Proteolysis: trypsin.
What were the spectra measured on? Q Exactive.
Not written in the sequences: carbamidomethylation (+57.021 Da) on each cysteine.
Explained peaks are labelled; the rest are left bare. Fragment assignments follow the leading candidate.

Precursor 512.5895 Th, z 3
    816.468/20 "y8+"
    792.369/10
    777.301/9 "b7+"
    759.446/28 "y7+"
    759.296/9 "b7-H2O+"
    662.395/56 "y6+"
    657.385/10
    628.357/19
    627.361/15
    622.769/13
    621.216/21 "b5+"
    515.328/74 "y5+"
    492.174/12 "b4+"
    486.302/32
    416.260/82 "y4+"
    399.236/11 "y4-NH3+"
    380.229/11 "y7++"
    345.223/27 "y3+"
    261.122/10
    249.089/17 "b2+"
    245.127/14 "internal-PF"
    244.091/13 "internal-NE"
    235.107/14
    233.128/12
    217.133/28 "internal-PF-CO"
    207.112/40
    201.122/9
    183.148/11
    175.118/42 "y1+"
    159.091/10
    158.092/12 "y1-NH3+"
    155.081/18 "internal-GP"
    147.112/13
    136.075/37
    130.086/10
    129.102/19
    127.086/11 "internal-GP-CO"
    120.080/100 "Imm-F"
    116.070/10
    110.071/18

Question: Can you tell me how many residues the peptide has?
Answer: Length: 14 residues.

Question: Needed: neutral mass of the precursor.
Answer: Computed: 1534.747 Da. Method: (m/z − 1.00728) × 3.

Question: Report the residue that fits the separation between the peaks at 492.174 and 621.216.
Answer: That is a gap of 129.042, so it matches glutamate (E) (residue mass 129.043).

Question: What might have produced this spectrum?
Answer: M[Oxidation]TNEEVGPFVAGLR
Assignment confidence: confident
Lower-ranked matches: none found

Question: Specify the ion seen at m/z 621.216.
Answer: At m/z 621.216: b5+, corresponding to the first 5 residues (MTNEE), charge 1+.